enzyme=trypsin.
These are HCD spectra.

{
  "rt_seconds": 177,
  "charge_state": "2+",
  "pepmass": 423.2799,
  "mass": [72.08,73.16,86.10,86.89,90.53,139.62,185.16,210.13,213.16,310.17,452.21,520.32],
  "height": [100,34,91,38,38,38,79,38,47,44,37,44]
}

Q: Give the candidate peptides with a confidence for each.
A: {"VLLPIYK": "85%"}

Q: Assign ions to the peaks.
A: 310.17 -> y2+ | 520.32 -> y4+ | 213.16 -> b2+ | 185.16 -> a2+ | 72.08 -> immonium V | 86.10 -> immonium L/I